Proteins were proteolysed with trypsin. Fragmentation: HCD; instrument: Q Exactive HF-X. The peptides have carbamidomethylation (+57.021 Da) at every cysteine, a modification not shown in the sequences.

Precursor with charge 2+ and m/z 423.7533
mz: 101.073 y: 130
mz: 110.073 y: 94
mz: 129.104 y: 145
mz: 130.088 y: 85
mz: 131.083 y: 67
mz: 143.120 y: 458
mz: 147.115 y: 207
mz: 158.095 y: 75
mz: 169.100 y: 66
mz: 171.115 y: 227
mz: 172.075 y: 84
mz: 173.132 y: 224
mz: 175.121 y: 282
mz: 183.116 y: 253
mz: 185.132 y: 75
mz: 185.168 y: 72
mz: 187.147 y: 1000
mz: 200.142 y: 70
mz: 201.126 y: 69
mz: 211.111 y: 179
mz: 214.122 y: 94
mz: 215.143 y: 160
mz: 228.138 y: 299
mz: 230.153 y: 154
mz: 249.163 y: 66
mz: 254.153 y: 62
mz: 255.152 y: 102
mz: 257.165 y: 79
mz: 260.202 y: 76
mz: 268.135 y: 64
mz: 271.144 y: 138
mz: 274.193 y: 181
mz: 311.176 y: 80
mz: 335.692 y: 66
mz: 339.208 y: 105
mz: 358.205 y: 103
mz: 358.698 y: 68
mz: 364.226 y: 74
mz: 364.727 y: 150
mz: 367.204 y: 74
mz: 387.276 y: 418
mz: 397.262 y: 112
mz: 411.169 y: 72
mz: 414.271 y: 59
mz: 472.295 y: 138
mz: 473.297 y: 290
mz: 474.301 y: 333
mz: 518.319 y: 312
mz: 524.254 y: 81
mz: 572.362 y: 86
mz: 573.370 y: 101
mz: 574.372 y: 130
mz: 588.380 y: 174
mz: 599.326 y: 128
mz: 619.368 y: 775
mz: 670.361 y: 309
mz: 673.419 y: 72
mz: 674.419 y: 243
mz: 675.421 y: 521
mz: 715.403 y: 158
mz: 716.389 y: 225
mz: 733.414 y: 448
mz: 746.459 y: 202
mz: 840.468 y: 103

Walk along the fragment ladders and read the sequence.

A neutral mass of 845.492 Da follows from the precursor at m/z 423.7533 with charge 2+.

The y series goes from the C-terminus, and its starting value is water plus a proton (19.018):
y1 175.121: +156.103 = R
y2 274.193: +99.072 = V
y3 387.276: +113.083 = L/I
y4 518.319: +131.043 = M
y5 619.368: +101.049 = T
y6 733.414: +114.046 = N
End of the y ladder to MH+: 113.09 = L/I

The match is the peptide LNTMIVR. Its calculated mass is 845.479 Da. The ladders do not distinguish L from I.

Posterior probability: 0.99
Peak labels: y1 175.121, y2 274.193, y3 387.276, y4 518.319, y5 619.368, y6 733.414, b2 228.138, y1-NH3 158.095, y2-NH3 257.165, y6-H2O 715.403, y6-NH3 716.389, y6-H2O^2 358.205, y6-NH3^2 358.698, b2-NH3 211.111, b3-H2O 311.176, a2 200.142